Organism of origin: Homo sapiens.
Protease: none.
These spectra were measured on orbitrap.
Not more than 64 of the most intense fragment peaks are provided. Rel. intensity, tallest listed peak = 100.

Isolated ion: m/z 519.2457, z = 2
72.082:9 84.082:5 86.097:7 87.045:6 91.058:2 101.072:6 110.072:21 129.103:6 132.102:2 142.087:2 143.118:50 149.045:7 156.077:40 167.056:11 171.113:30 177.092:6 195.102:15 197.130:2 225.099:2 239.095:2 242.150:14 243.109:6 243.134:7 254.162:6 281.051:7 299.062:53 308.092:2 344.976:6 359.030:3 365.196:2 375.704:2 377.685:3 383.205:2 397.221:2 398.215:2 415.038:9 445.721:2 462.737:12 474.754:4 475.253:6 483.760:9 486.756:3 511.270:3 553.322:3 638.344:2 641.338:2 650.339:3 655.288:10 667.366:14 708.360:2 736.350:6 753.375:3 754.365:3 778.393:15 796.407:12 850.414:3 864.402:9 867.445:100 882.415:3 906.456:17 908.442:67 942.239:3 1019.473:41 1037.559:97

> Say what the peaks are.
H immonium = 110.072, y1+ = 156.077, y2-H2O+ = 225.099, y2+ = 243.109, b3-H2O+ = 365.196, b3+ = 383.205, y8-H2O++ = 445.721, y6+ = 655.288, b8-H2O+ = 864.402, b8+ = 882.415, y8+ = 908.442

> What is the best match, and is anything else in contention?
1. EPRPPMSSH (confidence 0.99)

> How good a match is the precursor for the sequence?
The error is +0.8 ppm relative to the theoretical m/z of 519.2453.

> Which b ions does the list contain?
b3 and b8.

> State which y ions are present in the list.
y1, y2, y6 and y8.

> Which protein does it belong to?
CCAAT/enhancer-binding protein alpha (CEBPA, P49715), residues 10 to 18.